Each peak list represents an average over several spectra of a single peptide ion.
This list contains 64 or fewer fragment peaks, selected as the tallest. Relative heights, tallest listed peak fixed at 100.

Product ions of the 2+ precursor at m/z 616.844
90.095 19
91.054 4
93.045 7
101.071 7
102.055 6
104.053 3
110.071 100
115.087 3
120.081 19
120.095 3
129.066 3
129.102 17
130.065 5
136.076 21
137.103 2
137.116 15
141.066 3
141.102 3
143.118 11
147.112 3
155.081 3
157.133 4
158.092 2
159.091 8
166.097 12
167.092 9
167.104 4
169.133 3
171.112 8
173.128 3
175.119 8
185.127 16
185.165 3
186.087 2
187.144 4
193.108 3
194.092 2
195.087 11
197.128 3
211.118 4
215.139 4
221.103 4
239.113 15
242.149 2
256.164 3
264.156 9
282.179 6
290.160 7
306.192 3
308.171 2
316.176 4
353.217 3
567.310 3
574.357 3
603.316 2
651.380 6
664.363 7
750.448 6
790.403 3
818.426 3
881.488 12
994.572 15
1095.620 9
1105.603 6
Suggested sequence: HTIMVANLAPR[+10.0083]
Match confidence: confident
PTMs: a heavy SILAC label on R11; Chemical formula: C47[13C]6H91N13[15N]4O14S; Theoretical neutral mass: 1231.6735 Da; Explained intensity: 40%; Bond coverage: 8 of 10; Species: Escherichia coli
Marked peaks:
185.127 y1
282.179 y2
353.217 y3
651.380 y6
750.448 y7
881.488 y8
994.572 y9
1095.620 y10
239.113 b2
221.103 b2-H2O
211.118 a2
104.053 imm M
110.071 imm H

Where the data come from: organism=Escherichia coli. Fragmentation by HCD.